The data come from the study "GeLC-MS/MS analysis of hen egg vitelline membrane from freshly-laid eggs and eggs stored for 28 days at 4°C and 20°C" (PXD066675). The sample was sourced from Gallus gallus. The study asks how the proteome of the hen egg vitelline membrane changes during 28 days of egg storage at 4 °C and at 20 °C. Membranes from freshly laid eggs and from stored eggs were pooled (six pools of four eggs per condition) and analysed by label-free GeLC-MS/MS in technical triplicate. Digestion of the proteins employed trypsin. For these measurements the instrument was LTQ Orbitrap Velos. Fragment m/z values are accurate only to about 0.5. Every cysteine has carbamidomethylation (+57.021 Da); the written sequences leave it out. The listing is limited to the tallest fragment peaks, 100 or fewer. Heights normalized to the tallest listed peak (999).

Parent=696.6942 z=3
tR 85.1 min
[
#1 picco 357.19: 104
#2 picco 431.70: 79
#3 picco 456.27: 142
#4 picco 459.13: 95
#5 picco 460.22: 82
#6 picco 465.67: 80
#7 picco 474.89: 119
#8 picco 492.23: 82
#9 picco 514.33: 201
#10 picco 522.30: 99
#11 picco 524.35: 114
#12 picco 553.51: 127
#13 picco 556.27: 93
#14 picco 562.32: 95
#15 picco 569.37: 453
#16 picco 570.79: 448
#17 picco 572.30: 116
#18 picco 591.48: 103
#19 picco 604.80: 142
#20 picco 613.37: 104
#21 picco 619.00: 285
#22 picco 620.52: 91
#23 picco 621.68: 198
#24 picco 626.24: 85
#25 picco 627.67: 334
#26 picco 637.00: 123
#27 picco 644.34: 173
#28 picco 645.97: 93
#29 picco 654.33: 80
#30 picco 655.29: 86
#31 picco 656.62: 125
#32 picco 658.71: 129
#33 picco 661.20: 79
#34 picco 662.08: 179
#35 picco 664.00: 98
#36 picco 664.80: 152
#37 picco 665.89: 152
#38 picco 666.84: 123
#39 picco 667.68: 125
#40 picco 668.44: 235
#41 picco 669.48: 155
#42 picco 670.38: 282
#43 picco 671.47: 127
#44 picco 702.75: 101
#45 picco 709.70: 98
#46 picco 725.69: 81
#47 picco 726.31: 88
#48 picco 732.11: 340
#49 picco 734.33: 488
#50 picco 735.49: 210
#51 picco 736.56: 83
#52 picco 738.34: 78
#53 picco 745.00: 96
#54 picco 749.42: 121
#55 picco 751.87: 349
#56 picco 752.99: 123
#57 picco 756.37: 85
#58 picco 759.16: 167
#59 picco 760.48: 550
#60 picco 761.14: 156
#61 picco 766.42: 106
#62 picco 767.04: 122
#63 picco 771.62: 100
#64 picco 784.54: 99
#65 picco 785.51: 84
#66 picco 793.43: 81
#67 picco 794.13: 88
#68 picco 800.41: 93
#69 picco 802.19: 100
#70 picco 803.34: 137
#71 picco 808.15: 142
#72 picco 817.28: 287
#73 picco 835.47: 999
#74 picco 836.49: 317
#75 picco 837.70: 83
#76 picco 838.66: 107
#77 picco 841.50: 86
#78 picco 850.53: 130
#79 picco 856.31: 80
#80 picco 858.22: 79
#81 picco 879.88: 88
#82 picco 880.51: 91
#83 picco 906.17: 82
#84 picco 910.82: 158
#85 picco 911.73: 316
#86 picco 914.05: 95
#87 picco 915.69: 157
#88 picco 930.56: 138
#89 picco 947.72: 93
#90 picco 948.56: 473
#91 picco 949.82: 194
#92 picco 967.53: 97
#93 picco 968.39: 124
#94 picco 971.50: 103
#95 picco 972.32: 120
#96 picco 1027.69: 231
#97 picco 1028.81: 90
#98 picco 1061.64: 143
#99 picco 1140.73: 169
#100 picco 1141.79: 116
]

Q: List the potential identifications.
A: DKIVISQNELLTDDDELK
ID confidence: confident, 99%
Alternative assignments: -

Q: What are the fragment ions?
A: 734.33: y6 | 835.47: y7 | 948.56: y8 | 1061.64: y9 | 760.48: y13(2+) | 357.19: b3 | 456.27: b4 | 569.37: b5 | 656.62: b6 | 784.54: b7 | 1027.69: b9 | 514.33: b9(2+) | 1140.73: b10 | 570.79: b10(2+) | 627.67: b11(2+) | 850.53: b15(2+) | 836.49: y7+i | 1028.81: b9+i | 1141.79: b10+i

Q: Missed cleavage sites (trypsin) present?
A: missed=1; after K2.

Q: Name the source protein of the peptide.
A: Mucin-6 (MUC6, F1NBL0), residues 416 to 433 (other genes whose proteins hold it: 2).